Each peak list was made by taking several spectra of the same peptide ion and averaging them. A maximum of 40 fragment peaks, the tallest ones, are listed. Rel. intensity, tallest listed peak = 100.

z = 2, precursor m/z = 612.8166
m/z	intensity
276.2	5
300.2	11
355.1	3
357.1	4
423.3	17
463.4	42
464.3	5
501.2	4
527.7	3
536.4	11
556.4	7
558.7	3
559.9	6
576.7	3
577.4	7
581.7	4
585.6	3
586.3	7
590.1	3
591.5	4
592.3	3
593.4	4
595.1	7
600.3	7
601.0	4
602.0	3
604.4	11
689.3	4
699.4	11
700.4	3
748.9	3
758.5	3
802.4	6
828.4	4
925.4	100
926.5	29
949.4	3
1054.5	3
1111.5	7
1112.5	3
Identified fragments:
y2 +TR	276.2
y3 +F	423.3
y4 +L	536.4
y5 +Y	699.4
y6 +E	828.4
y7 +P	925.4
y7(2+)	463.4
y8 +E	1054.5
y9 +G	1111.5
y9(2+)	556.4
b3 +IGE	300.2
b6 +PEY	689.3
b7 +L	802.4
b8 +F	949.4
y5 13C	700.4
y7 13C	926.5
y9 13C	1112.5
Call: IGEPEYLFTR (prob. 99%)
Mods: none; Elemental formula: C57H85N13O17; Matched intensity: 72%; Protein's organism: Schizosaccharomyces pombe

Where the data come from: The sample was prepared from Schizosaccharomyces pombe. Fragmentation was done with CID. Expect fragment mass errors of up to 0.5 m/z.